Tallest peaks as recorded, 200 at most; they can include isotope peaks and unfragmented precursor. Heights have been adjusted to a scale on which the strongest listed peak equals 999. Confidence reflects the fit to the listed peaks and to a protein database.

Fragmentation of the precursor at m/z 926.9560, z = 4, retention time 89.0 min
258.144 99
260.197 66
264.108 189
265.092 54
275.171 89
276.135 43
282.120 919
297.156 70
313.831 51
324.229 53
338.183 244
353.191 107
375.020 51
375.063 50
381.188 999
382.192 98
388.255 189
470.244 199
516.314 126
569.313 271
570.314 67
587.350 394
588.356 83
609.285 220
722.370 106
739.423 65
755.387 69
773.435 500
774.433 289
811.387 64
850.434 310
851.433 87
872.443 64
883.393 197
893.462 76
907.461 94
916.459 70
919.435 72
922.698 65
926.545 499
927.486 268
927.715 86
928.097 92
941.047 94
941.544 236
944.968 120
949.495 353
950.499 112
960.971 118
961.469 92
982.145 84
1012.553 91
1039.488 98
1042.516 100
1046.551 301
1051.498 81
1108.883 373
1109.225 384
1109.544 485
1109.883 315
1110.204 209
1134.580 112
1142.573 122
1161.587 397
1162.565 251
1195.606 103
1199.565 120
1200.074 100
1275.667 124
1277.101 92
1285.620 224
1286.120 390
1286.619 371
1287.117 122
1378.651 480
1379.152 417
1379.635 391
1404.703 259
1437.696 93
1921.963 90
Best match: (carb)-THVPMLQVWTADKPHPQEEYLDC(cam)LWAQIQK
Reliability: secure
Also possible: none in contention
Modifications: carbamylation on the N-terminus and carbamidomethylation on C23 | Elemental formula: C167H250N44O48S2 | Theoretical neutral mass: 3703.7916 Da | Precursor error: +0.9 ppm | Matched intensity: 64% | From protein: Nuclear cap-binding protein subunit 1 (NCBP1, Q09161) | Protein's organism: Homo sapiens | Observed mass: 3703.795 Da | Order not shown by the fragments: T1-H2, P4-M5, T10-A11, D12-H15, P16-E19, Y20-L21, C23-L24, Q29-K30
Matched peaks:
y2 +QK 275.171
y3 +I 388.255
y4 +Q 516.314
y5 +A 587.350
y6 +W 773.435
y8 +C(cam)L 1046.551
y9 +D 1161.587
y11 +YL 1437.696
y15++ 960.971
y19++ 1199.565
y21++ +TA 1285.620
y22++ +W 1378.651
y22+++ 919.435
y27+++ 1108.883
b2 +(carb)-TH 282.120
b3 +V 381.188
b5 +PM 609.285
b6 +L 722.370
b7 +Q 850.434
b8 +V 949.495
y2-NH3 258.144
y21-NH3++ 1277.101
b2-H2O 264.108
a3 353.191
p-NH3++++ 922.698
int(PMLQ) 470.244
int(PMLQV) 569.313
int(PMLQVW) 755.387
b3 M+1 382.192
int(PMLQV) M+1 570.314
y5 M+1 588.356
y6 M+1 774.433
b7 M+1 851.433
b8 M+1 950.499
y15++ M+1 961.469
y27+++ M+1 1109.225
y19++ M+1 1200.074
y21++ M+1 1286.120
y21++ M+2 1286.619
y21++ M+3 1287.117
y22++ M+1 1379.152

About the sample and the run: Sample origin: Homo sapiens. Recorded for this sample: strain: U2OS; treatment: hydroxyurea; time: 24 h; extract: His10-SUMO-2 conjugate purification (denaturing). Enzyme: trypsin. Ions fragmented via HCD.